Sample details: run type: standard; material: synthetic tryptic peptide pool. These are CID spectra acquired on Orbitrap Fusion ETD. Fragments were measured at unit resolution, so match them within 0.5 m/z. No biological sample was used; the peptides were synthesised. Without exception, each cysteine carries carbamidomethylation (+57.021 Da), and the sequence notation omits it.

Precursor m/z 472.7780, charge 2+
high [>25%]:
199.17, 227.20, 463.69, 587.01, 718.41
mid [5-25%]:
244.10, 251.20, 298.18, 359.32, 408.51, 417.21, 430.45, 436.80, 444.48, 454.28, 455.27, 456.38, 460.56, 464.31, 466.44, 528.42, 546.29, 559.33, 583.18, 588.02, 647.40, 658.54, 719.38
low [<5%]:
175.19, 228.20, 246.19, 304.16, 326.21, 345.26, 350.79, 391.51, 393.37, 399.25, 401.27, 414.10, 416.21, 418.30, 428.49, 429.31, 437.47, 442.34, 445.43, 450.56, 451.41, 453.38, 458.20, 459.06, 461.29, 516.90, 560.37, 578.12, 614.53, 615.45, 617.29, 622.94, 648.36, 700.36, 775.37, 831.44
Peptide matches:
* LLATEIER (confidence 99%)
Mods: none
Theoretical neutral mass: 943.5338 Da
Error: +8.0 ppm
Matched intensity: 50%
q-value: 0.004
Neutral mass: 943.541 Da
Assignments: y6 (718.41), precursor-H2O(2+) (463.69), b2 (227.20), a2 (199.17), y6 isotope (719.38), y5 (647.40), y3 (417.21), b3 (298.18), y4 (546.29), y6-H2O (700.36), y7 (831.44), y1 (175.19), y2 (304.16), y5 isotope (648.36), y3 isotope (418.30)